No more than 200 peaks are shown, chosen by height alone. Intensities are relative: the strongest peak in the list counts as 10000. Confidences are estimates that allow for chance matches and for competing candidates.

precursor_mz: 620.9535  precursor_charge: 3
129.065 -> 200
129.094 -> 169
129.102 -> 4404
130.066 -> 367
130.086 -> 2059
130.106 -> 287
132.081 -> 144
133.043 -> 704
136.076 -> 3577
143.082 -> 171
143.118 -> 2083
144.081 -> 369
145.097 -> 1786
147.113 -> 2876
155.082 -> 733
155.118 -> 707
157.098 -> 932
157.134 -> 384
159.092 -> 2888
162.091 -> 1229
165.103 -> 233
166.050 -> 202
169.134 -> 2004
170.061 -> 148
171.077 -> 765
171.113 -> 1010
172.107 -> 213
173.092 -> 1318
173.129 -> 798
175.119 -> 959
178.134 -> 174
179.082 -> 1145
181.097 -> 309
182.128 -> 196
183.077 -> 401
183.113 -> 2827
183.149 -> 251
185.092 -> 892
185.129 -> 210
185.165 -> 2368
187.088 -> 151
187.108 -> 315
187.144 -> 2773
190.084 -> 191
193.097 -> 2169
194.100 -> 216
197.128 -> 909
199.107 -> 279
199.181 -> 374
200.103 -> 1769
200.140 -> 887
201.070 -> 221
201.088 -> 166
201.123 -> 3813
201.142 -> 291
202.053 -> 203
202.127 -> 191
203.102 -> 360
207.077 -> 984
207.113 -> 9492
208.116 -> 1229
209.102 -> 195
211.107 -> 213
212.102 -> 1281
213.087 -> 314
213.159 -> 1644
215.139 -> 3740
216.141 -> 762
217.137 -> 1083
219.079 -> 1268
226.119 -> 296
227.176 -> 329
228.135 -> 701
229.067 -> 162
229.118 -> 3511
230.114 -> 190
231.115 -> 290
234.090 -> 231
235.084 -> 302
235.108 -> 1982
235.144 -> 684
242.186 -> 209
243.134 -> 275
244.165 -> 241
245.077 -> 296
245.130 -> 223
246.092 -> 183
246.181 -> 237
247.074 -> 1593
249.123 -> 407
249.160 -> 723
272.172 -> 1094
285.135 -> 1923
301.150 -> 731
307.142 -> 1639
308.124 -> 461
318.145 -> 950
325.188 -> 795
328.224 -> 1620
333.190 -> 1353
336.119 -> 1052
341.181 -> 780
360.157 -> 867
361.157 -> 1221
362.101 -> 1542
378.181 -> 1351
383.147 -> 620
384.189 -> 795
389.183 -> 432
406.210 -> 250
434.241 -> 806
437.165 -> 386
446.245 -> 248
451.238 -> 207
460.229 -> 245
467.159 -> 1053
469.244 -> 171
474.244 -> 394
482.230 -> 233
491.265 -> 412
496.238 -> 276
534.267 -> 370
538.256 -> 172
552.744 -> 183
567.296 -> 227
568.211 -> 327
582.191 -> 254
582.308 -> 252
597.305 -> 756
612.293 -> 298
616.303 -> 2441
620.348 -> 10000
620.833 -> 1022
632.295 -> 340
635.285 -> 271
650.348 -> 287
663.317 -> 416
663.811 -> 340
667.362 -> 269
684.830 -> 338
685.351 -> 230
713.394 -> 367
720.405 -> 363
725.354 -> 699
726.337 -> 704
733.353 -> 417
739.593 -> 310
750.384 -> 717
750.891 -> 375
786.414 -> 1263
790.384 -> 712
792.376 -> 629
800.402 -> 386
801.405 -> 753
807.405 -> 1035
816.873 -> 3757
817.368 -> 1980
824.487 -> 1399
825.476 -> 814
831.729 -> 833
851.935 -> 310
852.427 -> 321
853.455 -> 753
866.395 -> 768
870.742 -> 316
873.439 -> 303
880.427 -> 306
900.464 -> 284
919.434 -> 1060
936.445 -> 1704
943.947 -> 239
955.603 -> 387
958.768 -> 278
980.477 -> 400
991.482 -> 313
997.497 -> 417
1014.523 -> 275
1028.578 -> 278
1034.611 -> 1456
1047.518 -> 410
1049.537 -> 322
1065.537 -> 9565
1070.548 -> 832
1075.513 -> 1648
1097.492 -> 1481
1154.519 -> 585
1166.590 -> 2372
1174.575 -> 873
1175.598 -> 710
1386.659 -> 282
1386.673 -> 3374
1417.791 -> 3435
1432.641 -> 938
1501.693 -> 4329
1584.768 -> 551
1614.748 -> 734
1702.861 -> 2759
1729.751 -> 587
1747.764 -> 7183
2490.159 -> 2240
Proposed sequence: IDMD[+57.0215]YTPDKQYTWK 65%; IDM[+57.0215]DYTPDKQYTWK 5%
Localization is not certain.
What each peak is for the leading candidate: y8 = 1065.537 | y13 = 1747.764 | y1-H2O = 129.102 | y11 = 1501.693 | a2 = 201.123 | y12^2+ = 816.873 | imm. Y = 136.076 | b2 = 229.118 | imm. W = 159.092 | y1 = 147.113 | y9 = 1166.590 | y1-NH3 = 130.086 | y12^2+ M+1 = 817.368 | y2 = 333.190 | internal MD[+57.0215]Y = 467.159 | b3 = 360.157 | y3 = 434.241 | internal PDK = 341.181 | y4 = 597.305 | y6 = 853.455 | y12-H2O = 1614.748 | y5 = 725.354 | y13-H2O = 1729.751 | internal PDKQYT = 733.353 | y8-H2O = 1047.518 | internal D[+57.0215]YT = 437.165 | internal MD[+57.0215]YT = 568.211 | y1-H2O M+1 = 130.106 | internal DMD[+57.0215]Y = 582.191 | b2-H2O = 211.107 | a2 M+1 = 202.127 | internal PDKQ = 469.244

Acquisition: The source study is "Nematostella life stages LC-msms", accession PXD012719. In terms of species, the sample is from Nematostella vectensis. Enzymatic digestion was performed using trypsin. Tandem mass spectra were obtained on Q Exactive. Fragment peaks have been charge-reduced to 1+ wherever their charge could be determined.